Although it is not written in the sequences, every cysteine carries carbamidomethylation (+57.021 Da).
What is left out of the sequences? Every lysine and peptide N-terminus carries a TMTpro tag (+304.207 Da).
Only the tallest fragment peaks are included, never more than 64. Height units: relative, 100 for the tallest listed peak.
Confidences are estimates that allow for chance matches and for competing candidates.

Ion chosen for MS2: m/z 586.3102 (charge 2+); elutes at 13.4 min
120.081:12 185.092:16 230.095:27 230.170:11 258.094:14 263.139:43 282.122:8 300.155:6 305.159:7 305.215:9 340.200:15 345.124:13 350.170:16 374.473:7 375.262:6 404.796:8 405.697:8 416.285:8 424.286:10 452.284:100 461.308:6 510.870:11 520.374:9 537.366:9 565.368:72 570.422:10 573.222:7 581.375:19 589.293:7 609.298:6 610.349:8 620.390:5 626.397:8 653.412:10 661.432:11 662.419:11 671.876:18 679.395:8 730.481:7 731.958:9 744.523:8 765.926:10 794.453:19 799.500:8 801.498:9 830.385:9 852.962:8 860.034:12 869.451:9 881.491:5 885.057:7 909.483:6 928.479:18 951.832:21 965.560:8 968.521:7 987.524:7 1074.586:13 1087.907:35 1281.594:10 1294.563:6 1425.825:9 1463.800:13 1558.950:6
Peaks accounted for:
b_1: 452.284
b_2: 565.368
y_2: 263.139
y_3: 350.170
int PCS: 345.124
imm F: 120.081
b_3: 662.419
a_1: 424.286
tag ion: 305.215
a_2: 537.366
b_5: 909.483
a_5: 881.491
Top hit: FIPCSPF
Estimated probability: 0.90
Alternatives: none close
Molecular formula: C50[13C]7H83N9[15N]2O13S | Calculated mass: 1170.6068 Da | Intensity explained: 36% | Backbone bonds with an ion: 5 of 6 | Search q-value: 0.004 | Protein: Dihydropyrimidinase-related protein 3 (DPYSL3, Q14195) | Location: 468-474 | Taxon: Homo sapiens | Observed mass: 1170.606 Da | Specificity: one end was not made by the enzyme | Order taken from the database: P6-F7

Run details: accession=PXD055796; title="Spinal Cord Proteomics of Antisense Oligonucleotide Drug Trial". Sample: Homo sapiens. Sample details: run type: fraction series; material: spinal cord tissue; extract: high-pH reversed-phase peptide fraction; fraction: 54. Enzymatic digestion was performed using trypsin. Peptides were fragmented with HCD and the spectra were recorded on Orbitrap Astral.